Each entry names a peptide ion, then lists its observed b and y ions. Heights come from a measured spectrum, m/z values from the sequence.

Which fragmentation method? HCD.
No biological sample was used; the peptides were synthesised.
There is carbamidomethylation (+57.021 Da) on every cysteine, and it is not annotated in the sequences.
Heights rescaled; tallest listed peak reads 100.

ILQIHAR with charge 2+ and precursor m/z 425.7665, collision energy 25
175.119 6 y1
227.175 22 b2
246.156 7 y2
312.682 15 y5²⁺
355.234 14 b3
369.224 47 y6²⁺
383.215 23 y3
496.299 40 y4
605.377 2 b5
624.358 100 y5
737.442 25 y6

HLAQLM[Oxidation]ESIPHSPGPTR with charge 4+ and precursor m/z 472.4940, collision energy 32
175.119 17 y1
225.627 9 b4²⁺
251.150 40 b2
264.150 28 y5²⁺
282.169 7 b5²⁺
307.666 6 y6²⁺
322.187 15 b3
355.686 5 b6²⁺
373.219 9 y3
376.196 17 y7²⁺
424.722 78 y8²⁺
425.217 28 b11³⁺
430.241 19 y4
450.246 87 b4
463.724 4 b8²⁺
479.910 2 y13³⁺
481.264 5 y9²⁺
524.780 6 y10²⁺
527.294 100 y5
563.330 61 b5
589.302 12 y11²⁺
614.326 53 y6
637.322 2 b11²⁺
662.819 8 y12²⁺
710.365 8 b6
751.385 13 y7
848.437 62 y8
961.521 3 y9
1048.553 2 y10

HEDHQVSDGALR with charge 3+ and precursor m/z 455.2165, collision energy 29
175.119 12 y1
260.101 3 b4²⁺
267.109 12 b2
324.130 100 b5²⁺
373.664 16 b6²⁺
382.136 7 b3
416.262 45 y4
417.180 6 b7²⁺
474.694 6 b8²⁺
491.757 4 y9²⁺
519.195 44 b4
531.289 26 y5
613.792 5 y11²⁺
618.321 100 y6
647.253 16 b5
717.389 43 y7
845.448 6 y8

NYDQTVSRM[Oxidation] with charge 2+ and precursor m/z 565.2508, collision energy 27
166.053 49 y1
278.114 16 b2
393.140 5 b3
409.186 30 y3
482.728 5 b8²⁺
508.229 22 y8²⁺
521.199 5 b4
609.302 43 y5
737.361 13 y6
852.388 100 y7
964.448 14 b8

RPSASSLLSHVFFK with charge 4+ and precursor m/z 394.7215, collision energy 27
147.113 32 y1
254.161 68 b2
294.181 20 y2
339.192 28 y5²⁺
341.193 72 b3
382.708 44 y6²⁺
412.230 100 b4
439.250 70 y7²⁺
441.250 31 y3
450.251 10 b9²⁺
495.792 21 y8²⁺
499.262 19 b5
539.308 22 y9²⁺
540.318 25 y4
582.824 11 y10²⁺
586.294 38 b6
677.377 22 y5
764.409 62 y6
877.493 41 y7

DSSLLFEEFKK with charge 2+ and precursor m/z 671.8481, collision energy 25
147.113 21 y1
203.066 14 b2
275.208 14 y2
290.098 43 b3
403.182 50 b4
422.276 14 y3
470.761 7 y7²⁺
516.266 29 b5
527.303 21 y8²⁺
551.319 14 y4
570.819 57 y9²⁺
614.335 43 y10²⁺
663.335 43 b6
680.361 36 y5
827.430 100 y6
940.514 71 y7
1053.598 14 y8
1140.630 14 y9

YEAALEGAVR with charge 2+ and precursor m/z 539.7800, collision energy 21
175.119 4 y1
274.187 3 y2
293.113 100 b2
322.690 2 y6²⁺
345.224 3 y3
364.150 34 b3
393.727 6 y8²⁺
402.246 27 y4
435.187 20 b4
458.248 3 y9²⁺
531.289 47 y5
548.271 12 b5
644.373 34 y6
677.314 6 b6
715.410 26 y7
786.447 84 y8
915.489 5 y9

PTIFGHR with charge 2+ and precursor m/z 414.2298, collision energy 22
175.119 13 y1
199.108 47 b2
312.192 6 b3
365.703 12 y6²⁺
369.199 30 y3
516.268 71 y4
629.352 100 y5
653.341 4 b6
730.399 60 y6

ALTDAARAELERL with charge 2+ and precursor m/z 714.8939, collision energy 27
185.128 11 b2
286.176 3 b3
288.203 20 y2
417.246 3 y3
472.240 3 b5
514.796 100 y9²⁺
530.330 20 y4
572.309 6 y10²⁺
622.833 3 y11²⁺
649.347 37 b12²⁺
659.372 3 y5
699.378 6 b7
730.409 11 y6
899.458 14 b9
1012.542 6 b10
1141.585 14 b11

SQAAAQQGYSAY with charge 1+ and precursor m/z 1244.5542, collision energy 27
216.098 7 b2
287.135 18 b3
340.150 8 y3
358.172 32 b4
429.209 43 b5
503.214 5 y4
557.268 54 b6
560.235 4 y5
685.326 100 b7
688.294 92 y6
742.348 52 b8
816.352 64 y7
887.389 72 y8
905.411 100 b9
958.427 17 y9
992.443 59 b10
1029.464 28 y10
1063.480 55 b11

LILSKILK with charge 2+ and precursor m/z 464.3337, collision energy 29
147.113 6 y1
227.175 29 b2
260.197 4 y2
340.259 2 b3
351.250 8 y6²⁺
373.281 4 y3
407.792 9 y7²⁺
501.376 4 y4
555.386 11 b5
588.408 20 y5
668.471 4 b6
701.492 100 y6
781.555 2 b7
814.576 12 y7

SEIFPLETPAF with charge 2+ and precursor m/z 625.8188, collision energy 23
166.086 58 y1
217.082 23 b2
237.123 8 y2
330.166 62 b3
334.176 69 y3
435.224 75 y4
477.234 35 b4
564.266 5 y5
574.287 4 b5
687.371 11 b6
774.403 100 y7
816.414 52 b7
917.461 36 b8
921.472 21 y8
1085.551 24 b10

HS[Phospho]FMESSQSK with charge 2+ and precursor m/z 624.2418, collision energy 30
147.113 45 y1
234.145 89 y2
305.065 72 b2
362.203 10 y3
449.235 26 y4
452.133 9 b3
536.267 66 y5
583.173 22 b4
665.310 44 y6
712.216 44 b5
796.351 42 y7
943.419 100 y8
1110.417 68 y9

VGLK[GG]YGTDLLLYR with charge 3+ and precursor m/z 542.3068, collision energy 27
157.097 5 b2
175.119 6 y1
226.137 2 y3²⁺
270.181 3 b3
282.679 6 y4²⁺
338.182 33 y2
339.221 2 y5²⁺
366.706 1 b6²⁺
417.229 2 b7²⁺
451.266 100 y3
474.743 12 b8²⁺
512.319 10 b4
531.285 5 b9²⁺
557.301 1 y9²⁺
564.350 90 y4
587.827 2 b10²⁺
675.382 10 b5
677.434 23 y5
678.370 5 y10²⁺
725.901 3 b12²⁺
732.404 8 b6
734.912 3 y11²⁺
763.422 5 y12²⁺
792.461 22 y6
833.452 6 b7
893.509 4 y7
948.479 34 b8
950.531 9 y8
1061.563 22 b9
1113.594 7 y9
1174.647 4 b10